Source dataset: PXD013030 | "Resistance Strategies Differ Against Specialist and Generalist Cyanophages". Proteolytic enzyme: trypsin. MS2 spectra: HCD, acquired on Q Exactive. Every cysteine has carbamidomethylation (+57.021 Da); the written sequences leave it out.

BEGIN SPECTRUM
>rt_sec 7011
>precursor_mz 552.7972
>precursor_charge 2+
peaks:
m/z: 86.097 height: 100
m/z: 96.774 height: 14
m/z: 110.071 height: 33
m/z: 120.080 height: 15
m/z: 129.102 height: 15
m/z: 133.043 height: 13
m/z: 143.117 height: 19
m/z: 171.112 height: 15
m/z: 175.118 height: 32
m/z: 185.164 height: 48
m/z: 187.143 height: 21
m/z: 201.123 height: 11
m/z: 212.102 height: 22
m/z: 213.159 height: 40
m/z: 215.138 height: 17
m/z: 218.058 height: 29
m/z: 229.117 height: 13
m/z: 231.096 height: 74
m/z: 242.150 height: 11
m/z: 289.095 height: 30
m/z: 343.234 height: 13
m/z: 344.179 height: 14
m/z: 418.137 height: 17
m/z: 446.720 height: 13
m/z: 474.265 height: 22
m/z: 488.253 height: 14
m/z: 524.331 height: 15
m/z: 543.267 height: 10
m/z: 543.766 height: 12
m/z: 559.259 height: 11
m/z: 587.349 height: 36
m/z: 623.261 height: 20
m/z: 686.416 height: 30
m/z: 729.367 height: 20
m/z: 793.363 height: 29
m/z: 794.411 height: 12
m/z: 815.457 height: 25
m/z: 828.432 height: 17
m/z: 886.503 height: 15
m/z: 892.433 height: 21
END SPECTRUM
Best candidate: LVVGLGM(+15.99)M(+15.99)PR
Match confidence: 0.90
Modifications: oxidation on M7 and oxidation on M8; Chemical formula: C47H85N13O13S2; Bonds covered: 4 of 9; Measured neutral mass: 1103.580 Da
Assigned peaks:
86.097: imm L/I
175.118: y1
185.164: a2
213.159: b2
446.720: y8^2+
559.259: y5-64
623.261: y5
729.367: y7-64
793.363: y7
828.432: y8-64
892.433: y8